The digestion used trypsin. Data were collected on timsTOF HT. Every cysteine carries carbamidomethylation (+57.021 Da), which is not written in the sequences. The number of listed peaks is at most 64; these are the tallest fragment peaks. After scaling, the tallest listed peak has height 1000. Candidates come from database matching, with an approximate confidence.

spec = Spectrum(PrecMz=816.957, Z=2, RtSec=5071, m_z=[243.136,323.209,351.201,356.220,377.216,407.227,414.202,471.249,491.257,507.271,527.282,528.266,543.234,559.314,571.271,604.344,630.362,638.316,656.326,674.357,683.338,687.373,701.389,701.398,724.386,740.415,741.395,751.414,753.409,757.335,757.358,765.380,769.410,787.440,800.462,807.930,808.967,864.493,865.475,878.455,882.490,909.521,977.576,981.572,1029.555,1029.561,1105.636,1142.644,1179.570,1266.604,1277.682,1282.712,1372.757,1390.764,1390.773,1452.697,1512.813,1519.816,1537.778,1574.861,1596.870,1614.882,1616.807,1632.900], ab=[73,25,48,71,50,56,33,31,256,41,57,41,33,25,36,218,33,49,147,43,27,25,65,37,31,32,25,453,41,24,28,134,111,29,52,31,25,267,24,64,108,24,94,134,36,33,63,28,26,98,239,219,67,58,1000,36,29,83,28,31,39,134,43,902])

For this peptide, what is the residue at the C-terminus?
Arginine, i.e. R.

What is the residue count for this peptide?
The peptide has 14 residues.

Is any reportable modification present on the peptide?
Yes, namely deamidation on N4.

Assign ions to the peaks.
377.216,y3
491.257,y4
604.344,y5
751.414,y6
864.493,y7
977.576,y8
1105.636,y9
1277.682,y11
1390.773,y12
1519.816,y13
243.136,b2
356.220,b3
471.249,b4
528.266,b5
656.326,b6
769.410,b7
882.490,b8
1029.561,b9
1142.644,b10
1372.757,y12-18
687.373,y12-17^2
638.316,b6-18
865.475,b8-17
1632.900,precursor
414.202,int. LN(+0.98)GQ

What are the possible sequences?
IELN(+0.98)GQLLFINTTR - near certain

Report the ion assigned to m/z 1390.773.
The peak at m/z 1390.773 is the ion y12, which here means the last 12 residues (LNGQLLFINTTR), charge 1+.

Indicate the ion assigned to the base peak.
At m/z 1390.773: y12, corresponding to the last 12 residues (LNGQLLFINTTR), charge 1+.

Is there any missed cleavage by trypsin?
No site was missed.